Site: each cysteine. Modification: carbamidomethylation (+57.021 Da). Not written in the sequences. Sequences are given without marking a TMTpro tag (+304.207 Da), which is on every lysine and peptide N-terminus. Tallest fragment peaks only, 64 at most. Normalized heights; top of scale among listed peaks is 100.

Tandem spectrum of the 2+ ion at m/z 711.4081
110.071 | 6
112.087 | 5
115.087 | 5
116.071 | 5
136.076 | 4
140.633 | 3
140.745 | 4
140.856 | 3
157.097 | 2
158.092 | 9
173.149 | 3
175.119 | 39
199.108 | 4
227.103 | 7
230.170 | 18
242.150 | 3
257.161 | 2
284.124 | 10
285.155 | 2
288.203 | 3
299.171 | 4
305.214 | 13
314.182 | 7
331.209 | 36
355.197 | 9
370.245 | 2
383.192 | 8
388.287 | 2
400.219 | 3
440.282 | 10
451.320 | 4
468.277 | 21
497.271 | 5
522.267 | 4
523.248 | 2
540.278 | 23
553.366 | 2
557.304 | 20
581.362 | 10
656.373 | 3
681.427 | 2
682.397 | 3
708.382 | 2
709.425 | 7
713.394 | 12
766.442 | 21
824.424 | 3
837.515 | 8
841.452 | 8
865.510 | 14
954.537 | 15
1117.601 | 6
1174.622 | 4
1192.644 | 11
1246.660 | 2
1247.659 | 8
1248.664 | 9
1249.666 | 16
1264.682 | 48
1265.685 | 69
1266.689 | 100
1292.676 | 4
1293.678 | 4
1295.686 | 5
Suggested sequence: YLQGVPEGVR
Match confidence: 99%
Elemental formula: C58[13C]7H105N15[15N]2O18
Share of listed intensity explained: 45%
Protein match: Iron-sulfur cluster assembly factor IBA57, mitochondrial (IBA57, Q5T440)
Location: 224-233
Species: Homo sapiens
Neutral mass: 1420.802 Da
Order not shown by the fragments: P6-E7, G8-V9
Peaks accounted for:
- 175.119: y1
- 331.209: y3
- 540.278: y5-17
- 766.442: b4
- 468.277: b1
- 557.304: y5
- 954.537: y9
- 865.510: b5
- 305.214: intact tag
- 713.394: y7
- 440.282: a1
- 284.124: int. PEG
- 581.362: b2
- 158.092: y1-17
- 383.192: int. GVPE
- 841.452: y8
- 837.515: a5
- 314.182: y3-17
- 709.425: b3
- 112.087: immonium R-17
- 136.076: immonium Y
- 299.171: int. LQG
- 824.424: y8-17
- 656.373: y6
- 681.427: a3
- 553.366: a2
- 257.161: y2-17
- 285.155: int. QGV

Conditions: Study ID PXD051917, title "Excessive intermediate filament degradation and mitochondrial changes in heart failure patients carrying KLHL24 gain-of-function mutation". Sample source (organism): Homo sapiens. The peptides come from proteins digested with trypsin. Fragmentation: HCD; instrument: Orbitrap Exploris 480.